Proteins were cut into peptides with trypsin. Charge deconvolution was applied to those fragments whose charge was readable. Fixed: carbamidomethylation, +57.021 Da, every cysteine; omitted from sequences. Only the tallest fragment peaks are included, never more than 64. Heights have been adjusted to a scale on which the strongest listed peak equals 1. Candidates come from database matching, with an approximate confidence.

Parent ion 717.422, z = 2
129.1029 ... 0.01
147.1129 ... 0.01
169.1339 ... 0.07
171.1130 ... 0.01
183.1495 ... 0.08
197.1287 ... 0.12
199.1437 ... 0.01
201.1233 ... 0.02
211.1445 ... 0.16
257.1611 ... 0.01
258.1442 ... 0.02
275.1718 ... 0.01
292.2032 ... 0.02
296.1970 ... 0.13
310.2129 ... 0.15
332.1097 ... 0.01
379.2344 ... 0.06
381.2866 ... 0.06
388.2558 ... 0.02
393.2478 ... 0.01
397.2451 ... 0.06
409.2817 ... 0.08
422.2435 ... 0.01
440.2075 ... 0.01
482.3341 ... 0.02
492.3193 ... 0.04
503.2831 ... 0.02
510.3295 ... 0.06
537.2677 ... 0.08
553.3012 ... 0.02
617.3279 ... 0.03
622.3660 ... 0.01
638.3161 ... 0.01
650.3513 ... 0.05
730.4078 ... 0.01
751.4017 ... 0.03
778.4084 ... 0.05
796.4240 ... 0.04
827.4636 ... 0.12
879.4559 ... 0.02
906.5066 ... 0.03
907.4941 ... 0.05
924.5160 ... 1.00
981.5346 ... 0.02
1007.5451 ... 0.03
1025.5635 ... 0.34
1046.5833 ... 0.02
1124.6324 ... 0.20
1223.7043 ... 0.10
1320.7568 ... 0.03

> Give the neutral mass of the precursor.
1432.829 Da. Working: subtract the proton mass 1.00728 from the m/z, then multiply by 2.

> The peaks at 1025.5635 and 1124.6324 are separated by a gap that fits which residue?
The peaks are 99.0689 apart, matching valine (V) with residue mass 99.0684.

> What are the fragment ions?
{"129.1029": "y1-H2O", "147.1129": "y1", "169.1339": "PV-CO internal", "183.1495": "a2", "197.1287": "PV internal", "199.1437": "VV internal", "201.1233": "VT internal", "211.1445": "b2", "257.1611": "y2-H2O", "258.1442": "y2-NH3", "275.1718": "y2", "292.2032": "b3-H2O", "296.1970": "PVV internal", "310.2129": "b3", "381.2866": "a4", "388.2558": "y3", "397.2451": "PVVT internal", "409.2817": "b4", "422.2435": "PPLN internal", "482.3341": "a5", "492.3193": "b5-H2O", "503.2831": "y4", "510.3295": "b5", "537.2677": "PPLND internal", "553.3012": "PLNDI internal", "617.3279": "y5", "650.3513": "PPLNDI internal", "730.4078": "y6", "827.4636": "y7", "906.5066": "y8-H2O", "907.4941": "y8-NH3", "924.5160": "y8", "1007.5451": "y9-H2O", "1025.5635": "y9", "1046.5833": "b10", "1124.6324": "y10", "1223.7043": "y11", "1320.7568": "y12"}

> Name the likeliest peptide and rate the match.
LPVVTPPLNDIQK (0.99)

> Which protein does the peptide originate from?
Large ribosomal subunit protein mL46 (LOC113497587, A0A7E5VXB3, Trichoplusia ni), residues 39 to 51.

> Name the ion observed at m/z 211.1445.
The m/z 211.1445 peak is b2, meaning the first 2 residues (LP), charge 1+.